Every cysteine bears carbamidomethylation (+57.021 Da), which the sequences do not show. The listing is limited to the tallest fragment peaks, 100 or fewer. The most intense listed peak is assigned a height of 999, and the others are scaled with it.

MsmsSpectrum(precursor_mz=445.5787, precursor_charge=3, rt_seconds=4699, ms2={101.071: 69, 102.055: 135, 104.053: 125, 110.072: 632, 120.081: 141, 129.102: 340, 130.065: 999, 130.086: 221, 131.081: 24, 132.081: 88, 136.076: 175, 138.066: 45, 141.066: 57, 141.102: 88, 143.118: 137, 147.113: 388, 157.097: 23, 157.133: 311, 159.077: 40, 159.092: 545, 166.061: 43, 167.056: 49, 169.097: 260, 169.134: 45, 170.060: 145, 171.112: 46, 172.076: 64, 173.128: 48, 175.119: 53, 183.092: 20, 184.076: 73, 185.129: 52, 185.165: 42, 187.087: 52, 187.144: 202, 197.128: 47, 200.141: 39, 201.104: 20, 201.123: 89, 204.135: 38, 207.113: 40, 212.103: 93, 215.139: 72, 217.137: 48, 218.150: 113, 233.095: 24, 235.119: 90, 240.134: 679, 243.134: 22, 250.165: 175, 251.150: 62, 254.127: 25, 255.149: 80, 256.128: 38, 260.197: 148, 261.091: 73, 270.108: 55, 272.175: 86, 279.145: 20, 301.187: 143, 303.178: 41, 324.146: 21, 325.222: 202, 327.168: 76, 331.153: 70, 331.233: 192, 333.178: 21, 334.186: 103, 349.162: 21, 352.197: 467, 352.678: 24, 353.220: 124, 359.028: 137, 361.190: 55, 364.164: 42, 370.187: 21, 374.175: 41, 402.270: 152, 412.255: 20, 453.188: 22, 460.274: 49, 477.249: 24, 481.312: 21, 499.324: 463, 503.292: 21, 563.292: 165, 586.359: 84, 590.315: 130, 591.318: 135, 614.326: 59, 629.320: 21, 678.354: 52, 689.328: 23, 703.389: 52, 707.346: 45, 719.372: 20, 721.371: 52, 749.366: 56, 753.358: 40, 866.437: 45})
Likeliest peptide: TLHPNWSPAAIK
ID confidence: confident
Alternatives: none
Mods: none
Calculated mass: 1333.7143 Da
Precursor mass error: +0.0 ppm
Peaks accounted for: Imm-H 110.07, y1-H2O 129.10, y1-NH3 130.09, y1 147.11, Imm-W 159.09, a2 187.14, b2-H2O 197.13, b2 215.14, int. PAA 240.13, y5++ 250.17, int. SPA 256.13, y2 260.20, int. SPAA 327.17, y3 331.23, b3-H2O 334.19, int. HPN 349.16, b3 352.20, int. PAAI 353.22, y4 402.27, y5 499.32, b5 563.29, y6 586.36, b6 749.37

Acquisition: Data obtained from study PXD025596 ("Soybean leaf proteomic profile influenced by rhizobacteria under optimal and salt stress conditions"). Sample: Glycine max. Sample conditions: material: leaf; setting: growth chamber, vermiculite; time: 28 days after planting. Proteins were cut into peptides with trypsin. Instrument of acquisition: Q Exactive HF.